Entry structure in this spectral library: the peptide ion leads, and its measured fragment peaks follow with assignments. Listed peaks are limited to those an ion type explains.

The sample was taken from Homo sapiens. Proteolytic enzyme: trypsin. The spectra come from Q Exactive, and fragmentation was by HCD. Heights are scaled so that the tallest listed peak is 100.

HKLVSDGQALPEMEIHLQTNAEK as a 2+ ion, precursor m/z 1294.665
- 1539.7596 [100] [y13]
- 1049.5802 [72] [b10]
- 266.1625 [61] [b2]
- 361.2368 [50] [b3-H2O]
- 940.4904 [48] [y8]
- 379.2477 [43] [b3]
- 680.3745 [41] [b6]
- 936.4978 [37] [b9]
- 803.4328 [35] [y7]
- 478.3152 [32] [b4]
- 690.3454 [31] [y6]
- 248.1521 [29] [b2-H2O]
- 1908.9563 [25] [y17]
- 562.2852 [23] [y5]
- 865.4606 [23] [b8]
- 487.1878 [21] [PEME internal]
- 600.2722 [21] [PEMEI internal]
- 1522.7366 [20] [y13-NH3]
- 1021.5873 [19] [a10]
- 1053.5673 [19] [y9]
- 1286.1598 [19] [p-NH3++]
- 2110.9866 [17] [y19]
- 2210.1167 [17] [y20]
- 673.3220 [16] [y6-NH3]
- 1648.8278 [15] [b15]
- 1313.6481 [13] [y11]
- 461.2387 [13] [y4]
- 1032.5568 [13] [b10-NH3]
- 1724.8752 [13] [y15 iso1]
- 1652.8339 [13] [y14]
- 1521.7570 [12] [y13-H2O]
- 251.1508 [12] [IH internal]
- 1535.7583 [12] [b14]
- 672.3421 [11] [y6-H2O]
- 2323.1311 [11] [y21]
- 1121.5734 [11] [b20++]
- 1723.8673 [11] [y15]
- 1285.6581 [10] [p-H2O++]
- 1898.9778 [10] [b17]
- 908.4940 [6] [a9]
- 1182.6221 [6] [y10]
- 450.3224 [6] [a4]
- 1031.5615 [6] [b10-H2O]
- 358.1439 [6] [PEM internal]
Match confidence: 0.99

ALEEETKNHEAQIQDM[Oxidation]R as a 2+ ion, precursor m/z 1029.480
- 1193.5710 [100] [y10-CH4SO]
- 1079.5269 [86] [y9-CH4SO]
- 322.1555 [84] [y2]
- 813.4230 [82] [y7-CH4SO]
- 942.4687 [69] [y8-CH4SO]
- 175.1199 [58] [y1]
- 185.1295 [54] [b2]
- 157.1345 [48] [a2]
- 501.2387 [35] [y4-CH4SO]
- 314.1714 [32] [b3]
- 1143.5165 [32] [y9]
- 915.4440 [32] [b8]
- 614.3261 [30] [y5-CH4SO]
- 898.4282 [30] [b8-NH3]
- 1006.4573 [29] [y8]
- 1020.9703 [29] [p-NH3++]
- 443.2135 [28] [b4]
- 1321.6595 [27] [y11-CH4SO]
- 1052.4999 [27] [b9]
- 1257.5657 [25] [y10]
- 1422.7146 [25] [y12-CH4SO]
- 877.4158 [24] [y7]
- 1024.5046 [23] [a9]
- 673.3006 [22] [b6]
- 988.4692 [20] [y8-H2O]
- 1736.8137 [14] [b15]
- 572.2542 [13] [b5]
- 373.1838 [13] [y3-CH4SO]
- 897.4294 [13] [b8-H2O]
- 742.3888 [13] [y6-CH4SO]
- 388.1367 [12] [EEE internal]
- 801.4030 [11] [b7]
- 1385.6364 [11] [y11]
- 1020.4629 [11] [p-H2O++]
Match confidence: 0.99